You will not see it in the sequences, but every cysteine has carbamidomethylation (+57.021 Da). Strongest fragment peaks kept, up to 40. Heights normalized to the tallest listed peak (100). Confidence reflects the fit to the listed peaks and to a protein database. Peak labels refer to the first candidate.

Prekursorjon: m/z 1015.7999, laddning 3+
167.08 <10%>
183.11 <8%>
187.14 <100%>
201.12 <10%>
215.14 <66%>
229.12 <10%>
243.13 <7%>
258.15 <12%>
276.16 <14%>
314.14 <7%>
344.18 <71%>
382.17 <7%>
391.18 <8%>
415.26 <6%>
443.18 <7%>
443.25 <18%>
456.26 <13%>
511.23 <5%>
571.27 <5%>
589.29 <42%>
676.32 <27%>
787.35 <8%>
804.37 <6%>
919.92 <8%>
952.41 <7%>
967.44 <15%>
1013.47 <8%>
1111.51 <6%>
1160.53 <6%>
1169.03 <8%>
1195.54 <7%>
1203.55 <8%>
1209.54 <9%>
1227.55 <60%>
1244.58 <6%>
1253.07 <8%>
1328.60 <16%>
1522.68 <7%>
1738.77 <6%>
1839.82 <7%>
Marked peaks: y2 (276.16) | y3 (391.18) | y5 (589.29) | y6 (676.32) | y7 (804.37) | y8 (967.44) | y10 (1227.55) | y11 (1328.60) | y13 (1522.68) | y17^2 (919.92) | y22^2 (1169.03) | b2 (215.14) | b3 (344.18) | b4 (443.25) | y2-H2O (258.15) | y5-H2O (571.27) | y7-NH3 (787.35) | y10-H2O (1209.54) | y21-H2O^2 (1111.51) | y22-NH3^2 (1160.53) | y23-H3PO4^2 (1203.55) | a2 (187.14) | a4 (415.26) | int VT-H2O (183.11) | int VT (201.12) | int EV (229.12) | int LE (243.13) | int PTD (314.14) | int PTDE (443.18)
Candidates:
1. TLEVVS(+79.97)PSQSVTGSAGHTPYYQSPTDEK | 80%
2. TLEVVSPS(+79.97)QSVTGSAGHTPYYQSPTDEK | 10%
3. TLEVVSPSQS(+79.97)VTGSAGHTPYYQSPTDEK | 5%
The site of the modification is ambiguous.
Observed mass: 3044.378 Da

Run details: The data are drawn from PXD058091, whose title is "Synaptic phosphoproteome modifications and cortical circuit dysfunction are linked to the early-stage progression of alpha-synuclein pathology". Sample organism: Mus musculus. Proteolysis was carried out with trypsin. The instrument was Orbitrap Fusion Lumos, and the fragmentation method was HCD.